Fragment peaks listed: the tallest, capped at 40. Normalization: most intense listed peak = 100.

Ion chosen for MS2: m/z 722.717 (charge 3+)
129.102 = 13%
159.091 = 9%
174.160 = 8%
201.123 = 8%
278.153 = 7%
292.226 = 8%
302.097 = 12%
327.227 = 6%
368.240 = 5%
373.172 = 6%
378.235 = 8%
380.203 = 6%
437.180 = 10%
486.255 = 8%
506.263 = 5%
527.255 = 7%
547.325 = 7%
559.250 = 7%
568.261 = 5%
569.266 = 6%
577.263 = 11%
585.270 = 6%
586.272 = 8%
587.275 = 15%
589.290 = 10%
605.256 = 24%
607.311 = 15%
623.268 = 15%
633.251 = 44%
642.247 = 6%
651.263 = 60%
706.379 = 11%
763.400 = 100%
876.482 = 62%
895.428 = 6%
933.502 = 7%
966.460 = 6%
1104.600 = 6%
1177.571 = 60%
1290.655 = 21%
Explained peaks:
mz,ion
763.400,b_7
876.482,b_8
1177.571,b_11
1290.655,b_12
607.311,y_5
129.102,y_1-H2O
302.097,internal GED
706.379,y_6
589.290,b_11^2+
201.123,internal VT
278.153,y_2
547.325,b_5
933.502,b_9
373.172,internal GVTD
1104.600,y_10
506.263,y_4
Assignment: KITGFTDIGEDILGVTDIMK - 99%
Modifications: none
Formula: C96H160N22O32S
Explained intensity: 54%
Species: Candida albicans
Precursor neutral mass: 2165.129 Da
Residues whose order the peaks leave open: K1-F5, T6-D7, L13-G14, D17-I18, M19-K20

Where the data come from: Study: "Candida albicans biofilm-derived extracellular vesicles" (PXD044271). Material from Candida albicans was analysed. The proteins were cleaved with trypsin. The data come from Q Exactive HF.